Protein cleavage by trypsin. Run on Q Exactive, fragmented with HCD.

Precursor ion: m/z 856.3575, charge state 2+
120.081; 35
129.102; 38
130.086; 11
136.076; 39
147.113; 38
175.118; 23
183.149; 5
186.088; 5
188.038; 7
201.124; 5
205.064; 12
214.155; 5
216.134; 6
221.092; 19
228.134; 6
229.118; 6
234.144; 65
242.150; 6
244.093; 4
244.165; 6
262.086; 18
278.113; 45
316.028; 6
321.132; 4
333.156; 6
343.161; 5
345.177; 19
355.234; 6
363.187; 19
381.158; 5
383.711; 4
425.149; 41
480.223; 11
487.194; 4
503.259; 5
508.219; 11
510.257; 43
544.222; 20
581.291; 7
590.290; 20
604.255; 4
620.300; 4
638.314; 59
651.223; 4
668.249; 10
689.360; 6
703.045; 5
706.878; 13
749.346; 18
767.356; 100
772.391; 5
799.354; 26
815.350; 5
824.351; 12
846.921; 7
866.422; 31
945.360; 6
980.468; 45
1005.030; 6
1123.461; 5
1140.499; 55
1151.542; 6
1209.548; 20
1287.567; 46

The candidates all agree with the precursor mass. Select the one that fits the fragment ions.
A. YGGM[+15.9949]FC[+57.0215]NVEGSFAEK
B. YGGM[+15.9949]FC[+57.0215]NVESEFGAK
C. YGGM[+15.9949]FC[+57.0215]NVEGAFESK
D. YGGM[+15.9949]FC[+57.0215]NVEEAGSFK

C, YGGM[+15.9949]FC[+57.0215]NVEGAFESK.

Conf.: near certain
Labelled peaks: 767.356 = y7+, 234.144 = y2+, 638.314 = y6+, 1140.499 = y10+, 1287.567 = y11+, 278.113 = b3+, 980.468 = y9+, 510.257 = y4+, 425.149 = b4+, 136.076 = imm(Y), 129.102 = y1-H2O+, 147.113 = y1+, 120.081 = imm(F), 866.422 = y8+, 221.092 = b2+, 345.177 = y3-H2O+, 363.187 = y3+, 262.086 = int(GGM[+15.9949]), 749.346 = y7-H2O+, 205.064 = int(GM[+15.9949]), 508.219 = b5-CH4SO+, 130.086 = y1-NH3+, 668.249 = b6-CH4SO+, 581.291 = y5+, 216.134 = y2-H2O+, 229.118 = int(VE), 945.360 = b8+, 343.161 = int(NVE), 1123.461 = y10-NH3+, 201.124 = int(VE-CO), 620.300 = y6-H2O+